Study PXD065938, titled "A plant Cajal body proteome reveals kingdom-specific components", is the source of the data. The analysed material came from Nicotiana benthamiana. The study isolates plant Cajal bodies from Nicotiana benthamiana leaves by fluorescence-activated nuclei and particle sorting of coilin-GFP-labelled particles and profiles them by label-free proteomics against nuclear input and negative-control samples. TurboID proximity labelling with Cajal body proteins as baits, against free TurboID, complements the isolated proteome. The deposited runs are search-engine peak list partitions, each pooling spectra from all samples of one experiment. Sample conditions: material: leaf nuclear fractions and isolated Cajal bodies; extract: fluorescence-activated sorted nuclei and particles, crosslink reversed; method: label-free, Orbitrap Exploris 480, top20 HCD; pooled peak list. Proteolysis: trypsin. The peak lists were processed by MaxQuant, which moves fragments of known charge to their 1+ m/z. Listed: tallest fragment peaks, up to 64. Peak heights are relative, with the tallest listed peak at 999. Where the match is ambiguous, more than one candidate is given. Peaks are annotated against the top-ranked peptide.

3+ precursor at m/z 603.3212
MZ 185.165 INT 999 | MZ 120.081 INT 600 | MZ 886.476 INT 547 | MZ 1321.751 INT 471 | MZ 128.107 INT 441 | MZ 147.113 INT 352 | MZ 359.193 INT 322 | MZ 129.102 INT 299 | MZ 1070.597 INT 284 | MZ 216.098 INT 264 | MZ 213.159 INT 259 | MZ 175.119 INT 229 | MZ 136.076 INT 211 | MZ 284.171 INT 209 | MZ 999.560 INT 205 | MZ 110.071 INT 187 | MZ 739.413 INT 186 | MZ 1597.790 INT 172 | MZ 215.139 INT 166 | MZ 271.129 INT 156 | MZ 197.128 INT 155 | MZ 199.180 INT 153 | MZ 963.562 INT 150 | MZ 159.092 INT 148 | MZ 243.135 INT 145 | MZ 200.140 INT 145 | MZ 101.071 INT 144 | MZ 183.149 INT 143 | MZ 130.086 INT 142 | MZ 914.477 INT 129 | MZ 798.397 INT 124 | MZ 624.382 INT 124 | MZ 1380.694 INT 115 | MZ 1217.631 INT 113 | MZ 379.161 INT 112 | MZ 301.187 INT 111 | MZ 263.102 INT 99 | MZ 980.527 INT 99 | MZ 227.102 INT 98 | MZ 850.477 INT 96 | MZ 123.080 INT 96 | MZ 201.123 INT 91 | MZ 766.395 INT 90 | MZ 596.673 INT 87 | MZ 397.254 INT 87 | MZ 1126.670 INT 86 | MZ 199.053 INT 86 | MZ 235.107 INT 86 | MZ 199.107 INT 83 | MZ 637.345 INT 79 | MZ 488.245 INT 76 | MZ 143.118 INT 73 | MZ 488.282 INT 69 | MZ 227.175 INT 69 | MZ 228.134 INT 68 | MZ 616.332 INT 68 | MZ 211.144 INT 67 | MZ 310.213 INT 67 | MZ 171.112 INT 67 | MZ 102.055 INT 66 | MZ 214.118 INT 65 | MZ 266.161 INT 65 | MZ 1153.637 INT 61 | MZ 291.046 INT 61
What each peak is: 147.11 [y1], 284.17 [y2], 397.25 [y3], 624.38 [y5], 739.41 [y6], 886.48 [y7], 999.56 [y8], 1070.60 [y9], 1217.63 [y10], 1380.69 [y11], 798.40 [y13++], 213.16 [b2], 129.10 [y1-H2O], 130.09 [y1-NH3], 266.16 [y2-H2O], 1153.64 [y10-CH4SO], 766.40 [y13-CH4SO++], 185.17 [a2], 197.13 [internal IT-H2O], 199.18 [internal II-CO], 200.14 [internal NI-CO], 215.14 [internal IT], 216.10 [internal TN], 227.18 [internal II], 228.13 [internal NI], 235.11 [internal FD-CO], 263.10 [internal FD], 379.16 [internal TNY], 110.07 [imm. H], 120.08 [imm. F], 136.08 [imm. Y]
Matches:
  VITNYM[Oxidation]ALFDNIIHK 99%
Chemical formula: C83H130N20O23S | Share of listed intensity explained: 60% | Measured neutral mass: 1806.942 Da | Residues whose order the peaks leave open: V1-I2, T3-N4, N11-I12